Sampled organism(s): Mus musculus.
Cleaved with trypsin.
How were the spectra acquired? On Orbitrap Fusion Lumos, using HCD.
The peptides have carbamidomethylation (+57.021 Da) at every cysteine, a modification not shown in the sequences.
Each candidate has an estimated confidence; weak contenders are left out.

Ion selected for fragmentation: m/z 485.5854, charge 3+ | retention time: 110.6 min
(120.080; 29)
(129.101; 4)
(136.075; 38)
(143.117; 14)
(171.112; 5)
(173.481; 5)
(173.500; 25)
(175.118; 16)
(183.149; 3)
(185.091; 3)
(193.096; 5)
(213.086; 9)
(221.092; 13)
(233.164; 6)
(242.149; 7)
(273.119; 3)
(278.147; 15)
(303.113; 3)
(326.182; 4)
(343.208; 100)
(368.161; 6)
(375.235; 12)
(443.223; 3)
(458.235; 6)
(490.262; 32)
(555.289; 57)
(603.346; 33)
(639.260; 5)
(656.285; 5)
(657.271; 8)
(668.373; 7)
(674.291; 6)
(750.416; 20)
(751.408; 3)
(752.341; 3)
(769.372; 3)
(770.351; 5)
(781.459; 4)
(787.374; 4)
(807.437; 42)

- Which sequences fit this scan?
  GLSNACALLPDPAR
Confidence: confident, 99%

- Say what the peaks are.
  y1 175.118 | y3 343.208 | y4 458.235 | y5 555.289 | y5++ 278.147 | y6 668.373 | y7 781.459 | b2 171.112 | b5 443.223 | b7 674.291 | b8 787.374 | y3-NH3 326.182 | b7-H2O 656.285 | b7-NH3 657.271 | b8-H2O 769.372 | b8-NH3 770.351 | a2 143.117 | int. PD-CO 185.091 | int. PD 213.086 | int. SNA 273.119 | int. ACA 303.113

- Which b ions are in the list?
  b2, b5, b7 and b8.

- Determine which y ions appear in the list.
  y1, y3, y4, y5, y6 and y7.

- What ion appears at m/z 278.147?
  The signal at m/z 278.147 is annotated y5++: the last 5 residues (PDPAR), charge 2+.

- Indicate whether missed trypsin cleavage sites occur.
  None.